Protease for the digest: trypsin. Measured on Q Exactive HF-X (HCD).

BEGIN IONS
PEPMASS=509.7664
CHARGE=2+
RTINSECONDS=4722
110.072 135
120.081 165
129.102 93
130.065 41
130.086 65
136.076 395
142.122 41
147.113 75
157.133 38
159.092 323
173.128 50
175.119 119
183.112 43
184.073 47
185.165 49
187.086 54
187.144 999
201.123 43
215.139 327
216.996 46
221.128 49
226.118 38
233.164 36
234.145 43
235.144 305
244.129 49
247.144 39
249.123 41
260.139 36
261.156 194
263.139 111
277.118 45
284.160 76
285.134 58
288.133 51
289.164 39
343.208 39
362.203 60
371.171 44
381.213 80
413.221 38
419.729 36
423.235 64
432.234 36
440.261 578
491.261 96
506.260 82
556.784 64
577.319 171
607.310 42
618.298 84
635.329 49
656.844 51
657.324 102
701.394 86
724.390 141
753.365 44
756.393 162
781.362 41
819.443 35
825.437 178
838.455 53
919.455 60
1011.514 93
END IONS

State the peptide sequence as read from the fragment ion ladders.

Charge 2+ and m/z 509.7664 put the neutral mass of the precursor at 1017.518 Da.

y ladder from the C-terminus, baseline water + proton = 19.018:
y1 147.113: +128.095 = K
y2 234.145: +87.032 = S
y3 381.213: +147.068 = F
y5 657.324: +276.111 = a gap that fits E + F (order open)
y6 756.393: +99.069 = V
y7 919.455: +163.062 = Y
Intact peptide (MH+) less the final y ion: 99.07 = V

With a proton (1.007) as the starting point, the b ladder from the N-terminus reads:
b2 263.139: +262.132 = a gap that fits V + Y (order open)
b3 362.203: +99.064 = V

Result: VYV<276.111>FSK, incomplete where a mass is shown.

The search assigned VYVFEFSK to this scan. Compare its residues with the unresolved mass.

276.111: FE, 276.111 by calculation
Its calculated mass is 1017.517 Da, and the precursor gives 1017.518.

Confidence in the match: high, 99%
Peak identities: [(120.081, "immonium F"), (129.102, "y1-H2O"), (130.086, "y1-NH3"), (136.076, "immonium Y"), (147.113, "y1"), (234.145, "y2"), (235.144, "a2"), (263.139, "b2"), (362.203, "b3"), (381.213, "y3"), (491.261, "b4-H2O"), (657.324, "y5"), (756.393, "y6"), (919.455, "y7")]
Apparently also in the isolation window: TLVTTWTFHPPAR (3+, m/z 509.61): y1 175.119, b2 215.139, y3 343.208, y4 440.261, y5 577.319, y6 724.390, y7 825.437, y8 1011.514